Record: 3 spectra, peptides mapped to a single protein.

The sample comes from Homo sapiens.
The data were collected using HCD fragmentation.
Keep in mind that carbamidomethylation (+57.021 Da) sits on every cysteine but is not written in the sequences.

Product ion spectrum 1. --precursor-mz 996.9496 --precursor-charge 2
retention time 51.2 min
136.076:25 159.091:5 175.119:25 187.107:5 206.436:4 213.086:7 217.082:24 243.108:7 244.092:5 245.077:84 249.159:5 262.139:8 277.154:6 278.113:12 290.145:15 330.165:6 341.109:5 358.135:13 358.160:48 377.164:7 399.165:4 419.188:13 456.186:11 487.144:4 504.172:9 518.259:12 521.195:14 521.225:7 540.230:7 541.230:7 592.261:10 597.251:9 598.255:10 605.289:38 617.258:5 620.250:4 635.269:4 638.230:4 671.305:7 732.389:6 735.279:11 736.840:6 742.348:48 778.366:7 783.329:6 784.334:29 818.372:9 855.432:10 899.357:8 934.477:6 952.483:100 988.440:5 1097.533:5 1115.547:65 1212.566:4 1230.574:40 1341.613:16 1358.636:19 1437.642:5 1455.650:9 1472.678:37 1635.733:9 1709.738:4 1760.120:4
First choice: DELYNQDYPIHSVEDR
Certainty: 99%
Fragment matches: immonium Y (136.076), y1 (175.119), int(SV) (187.107), a2 (217.082), int(NQ) (243.108), int(QD) (244.092), b2 (245.077), int(LY-CO) (249.159), int(LY) (277.154), int(YN) (278.113), y2 (290.145), a3 (330.165), int(NQD) (358.135), b3 (358.160), y3 (419.188), y4 (518.259), int(YNQD) (521.195), b4 (521.225), y5 (605.289), b5-H2O (617.258), b5 (635.269), y11-NH3++ (671.305), y12++ (736.840), y6 (742.348), y13++ (818.372), y7 (855.432), y8-H2O (934.477), y8 (952.483), parent-NH3++ (988.440), y9-H2O (1097.533), y9 (1115.547), y10-H2O (1212.566), y10 (1230.574), y11-NH3 (1341.613), y11 (1358.636), y12-NH3 (1455.650), y12 (1472.678), y13 (1635.733)

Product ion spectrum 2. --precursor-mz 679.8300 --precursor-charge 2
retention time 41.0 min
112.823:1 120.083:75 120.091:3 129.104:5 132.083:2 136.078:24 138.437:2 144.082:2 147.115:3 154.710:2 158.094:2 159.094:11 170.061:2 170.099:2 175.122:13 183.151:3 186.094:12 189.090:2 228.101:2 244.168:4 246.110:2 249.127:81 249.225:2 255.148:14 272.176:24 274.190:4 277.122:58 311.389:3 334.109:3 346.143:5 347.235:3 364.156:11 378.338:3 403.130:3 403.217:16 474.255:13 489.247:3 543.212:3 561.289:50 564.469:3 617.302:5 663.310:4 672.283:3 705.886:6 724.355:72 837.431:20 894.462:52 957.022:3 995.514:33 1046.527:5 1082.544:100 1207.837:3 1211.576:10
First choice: FESTGLYSAMPR
Certainty: 99%
Fragment matches: immonium F (120.083), immonium Y (136.078), y1-NH3 (158.094), y1 (175.122), int(ST) (189.090), int(STG-H2O) (228.101), int(STG) (246.110), a2 (249.127), y2-NH3 (255.148), y2 (272.176), b2 (277.122), b3-H2O (346.143), b3 (364.156), y3 (403.217), y4 (474.255), y5 (561.289), b6-H2O (617.302), y6 (724.355), y8 (894.462), y9 (995.514), y10 (1082.544)

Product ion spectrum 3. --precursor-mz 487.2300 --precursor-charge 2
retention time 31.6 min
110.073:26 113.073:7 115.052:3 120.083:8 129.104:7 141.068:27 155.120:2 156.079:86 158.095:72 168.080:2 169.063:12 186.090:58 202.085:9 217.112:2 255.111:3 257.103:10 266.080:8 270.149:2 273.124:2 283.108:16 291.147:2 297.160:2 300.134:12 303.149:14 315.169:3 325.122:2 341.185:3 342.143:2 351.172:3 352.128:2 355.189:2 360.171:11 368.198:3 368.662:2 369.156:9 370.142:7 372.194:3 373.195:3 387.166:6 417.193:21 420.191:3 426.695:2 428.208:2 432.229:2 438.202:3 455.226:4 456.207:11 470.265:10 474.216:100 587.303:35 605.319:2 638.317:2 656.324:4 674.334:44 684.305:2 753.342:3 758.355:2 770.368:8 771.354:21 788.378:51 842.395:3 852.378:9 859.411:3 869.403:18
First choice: NANSLGGGFH
Certainty: 99%
Fragment matches: immonium H (110.073), int(GG) (115.052), immonium F (120.083), y1 (156.079), a2 (158.095), b2-H2O (168.080), b2-NH3 (169.063), b2 (186.090), int(NS) (202.085), int(ANS-H2O) (255.111), int(ANS) (273.124), b3-NH3 (283.108), int(NSL-H2O) (297.160), b3 (300.134), y2 (303.149), int(NSL) (315.169), y3 (360.171), b4-H2O (369.156), b4-NH3 (370.142), int(NSLG) (372.194), b4 (387.166), y4 (417.193), y5 (474.216), y6 (587.303), y7-H2O (656.324), y7 (674.334), y8-H2O (770.368), y8-NH3 (771.354), y8 (788.378), y9-NH3 (842.395), y9 (859.411)

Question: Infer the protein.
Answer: Glycine amidinotransferase, mitochondrial (GATM, P50440).

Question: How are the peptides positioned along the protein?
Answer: FESTGLYSAMPR (158-169), DELYNQDYPIHSVEDR (220-235), NANSLGGGFH (397-406).

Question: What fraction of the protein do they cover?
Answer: 9%, that is 38 of 423 residues.